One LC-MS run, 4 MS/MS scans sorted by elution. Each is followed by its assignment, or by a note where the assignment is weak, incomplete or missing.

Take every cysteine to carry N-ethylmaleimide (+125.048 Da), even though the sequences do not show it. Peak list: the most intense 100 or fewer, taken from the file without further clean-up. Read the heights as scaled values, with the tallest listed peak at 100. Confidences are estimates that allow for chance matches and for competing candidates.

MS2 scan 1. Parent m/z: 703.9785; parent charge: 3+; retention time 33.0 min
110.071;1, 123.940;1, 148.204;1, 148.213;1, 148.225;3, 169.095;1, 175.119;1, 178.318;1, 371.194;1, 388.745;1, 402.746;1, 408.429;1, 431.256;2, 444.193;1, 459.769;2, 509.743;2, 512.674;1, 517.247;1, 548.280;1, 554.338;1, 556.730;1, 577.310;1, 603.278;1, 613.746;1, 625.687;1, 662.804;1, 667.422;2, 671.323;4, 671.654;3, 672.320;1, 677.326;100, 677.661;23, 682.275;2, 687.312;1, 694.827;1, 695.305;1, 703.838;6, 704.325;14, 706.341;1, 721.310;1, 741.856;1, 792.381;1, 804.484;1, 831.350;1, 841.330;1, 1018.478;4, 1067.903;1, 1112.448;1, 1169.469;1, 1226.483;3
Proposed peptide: no peptide assigned
Neutral mass: 2108.914 Da

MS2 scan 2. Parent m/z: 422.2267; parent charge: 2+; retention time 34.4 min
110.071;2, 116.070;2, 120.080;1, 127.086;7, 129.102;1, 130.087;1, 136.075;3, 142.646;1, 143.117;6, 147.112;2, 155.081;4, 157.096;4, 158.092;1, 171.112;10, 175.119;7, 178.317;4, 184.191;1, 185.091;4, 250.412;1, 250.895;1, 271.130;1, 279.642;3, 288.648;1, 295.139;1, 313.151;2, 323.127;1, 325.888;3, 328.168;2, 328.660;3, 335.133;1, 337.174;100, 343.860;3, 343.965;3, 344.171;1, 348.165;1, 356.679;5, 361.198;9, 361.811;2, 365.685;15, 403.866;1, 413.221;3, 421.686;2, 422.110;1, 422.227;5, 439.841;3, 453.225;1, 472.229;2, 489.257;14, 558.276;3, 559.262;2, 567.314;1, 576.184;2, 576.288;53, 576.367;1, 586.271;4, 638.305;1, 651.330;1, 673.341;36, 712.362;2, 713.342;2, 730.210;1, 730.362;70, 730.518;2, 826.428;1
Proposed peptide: LGPSQWR, probability 95%
Modifications: none; Formula: C38H58N12O10; Neutral mass: 842.439 Da
Identified fragments:
| m/z | ion |
|---|---|
| 337.174 | y5²⁺ |
| 730.362 | y6 |
| 576.288 | y4 |
| 673.341 | y5 |
| 365.685 | y6²⁺ |
| 489.257 | y3 |
| 171.112 | b2 |
| 361.198 | y2 |
| 175.119 | y1 |
| 127.086 | internal GP-CO |
| 143.117 | a2 |
| 356.679 | y6-H2O²⁺ |
| 422.227 | precursor²⁺ |
| 185.091 | internal PS |
| 157.096 | internal PS-CO |
| 155.081 | internal GP |
| 558.276 | y4-H2O |
| 413.221 | precursor-H2O²⁺ |
| 279.642 | y4-H2O²⁺ |
| 328.660 | y5-NH3²⁺ |
| 328.168 | y5-H2O²⁺ |
| 313.151 | internal PSQ |
| 472.229 | y3-NH3 |
| 713.342 | y6-NH3 |
| 559.262 | y4-NH3 |
| 158.092 | y1-NH3 |
| 344.171 | y2-NH3 |
| 295.139 | internal PSQ-H2O |
| 651.330 | b6-H2O |
| 288.648 | y4²⁺ |

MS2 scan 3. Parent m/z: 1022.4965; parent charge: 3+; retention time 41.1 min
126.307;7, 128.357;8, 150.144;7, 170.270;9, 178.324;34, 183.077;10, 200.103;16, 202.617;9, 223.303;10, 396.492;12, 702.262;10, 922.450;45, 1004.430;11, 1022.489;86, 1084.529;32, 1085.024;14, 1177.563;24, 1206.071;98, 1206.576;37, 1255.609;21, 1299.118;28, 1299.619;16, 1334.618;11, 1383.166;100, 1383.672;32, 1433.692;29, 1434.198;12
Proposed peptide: AQTPASVGWGSAQGARPSSPAQAGPSTPSNSR, probability 60%
Neutral mass: 3064.468 Da
Identified fragments:
| m/z | ion |
|---|---|
| 1383.166 | y29²⁺ |
| 1206.071 | y25²⁺ |
| 1022.489 | precursor³⁺ |
| 922.450 | y29³⁺ |
| 1206.576 | y25²⁺ 13C |
| 1383.672 | y29²⁺ 13C |
| 1084.529 | y23²⁺ |
| 1433.692 | y30²⁺ |
| 1299.118 | y27²⁺ |
| 1177.563 | y24²⁺ |
| 1255.609 | y26²⁺ |
| 1299.619 | y27²⁺ 13C |
| 200.103 | b2 |
| 1085.024 | y23²⁺ 13C |
| 1434.198 | y30²⁺ 13C |
| 183.077 | b2-NH3 |

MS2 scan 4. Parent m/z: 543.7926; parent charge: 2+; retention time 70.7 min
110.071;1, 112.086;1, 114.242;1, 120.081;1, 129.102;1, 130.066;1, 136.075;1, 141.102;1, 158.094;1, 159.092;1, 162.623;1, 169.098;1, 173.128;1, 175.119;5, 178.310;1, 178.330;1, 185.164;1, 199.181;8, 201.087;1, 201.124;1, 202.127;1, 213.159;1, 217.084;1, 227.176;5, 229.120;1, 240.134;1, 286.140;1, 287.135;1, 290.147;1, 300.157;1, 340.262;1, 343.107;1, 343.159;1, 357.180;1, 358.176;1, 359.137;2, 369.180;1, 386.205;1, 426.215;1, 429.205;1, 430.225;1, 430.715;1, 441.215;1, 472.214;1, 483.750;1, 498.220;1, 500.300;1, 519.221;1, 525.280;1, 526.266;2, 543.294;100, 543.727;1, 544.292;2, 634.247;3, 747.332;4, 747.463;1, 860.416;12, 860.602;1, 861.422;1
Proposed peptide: LILLDNDDR, probability 95%
Modifications: none; Formula: C46H79N13O17; Neutral mass: 1085.571 Da
Identified fragments:
| m/z | ion |
|---|---|
| 860.416 | y7 |
| 199.181 | a2 |
| 175.119 | y1 |
| 227.176 | b2 |
| 747.332 | y6 |
| 634.247 | y5 |
| 519.221 | y4 |
| 340.262 | b3 |
| 430.715 | y7²⁺ |
| 201.124 | internal LD-CO |
| 290.147 | y2 |
| 229.120 | internal LD |
| 158.094 | y1-NH3 |
| 861.422 | y7 13C |
| 112.086 | imm(R-NH3) |

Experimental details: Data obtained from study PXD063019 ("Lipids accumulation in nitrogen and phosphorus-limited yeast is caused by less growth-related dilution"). The study's record names Yarrowia lipolytica and Rhodotorula toruloides. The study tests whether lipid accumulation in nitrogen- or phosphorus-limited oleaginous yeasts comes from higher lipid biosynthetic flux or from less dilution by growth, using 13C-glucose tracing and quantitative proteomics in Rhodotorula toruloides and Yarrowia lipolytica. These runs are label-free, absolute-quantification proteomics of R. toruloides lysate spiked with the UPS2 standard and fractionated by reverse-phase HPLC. Sample details: strain: IFO0880; material: cells; method: label-free data-dependent acquisition, Orbitrap Fusion Lumos. Protease used: trypsin. Fragmentation was carried out by HCD.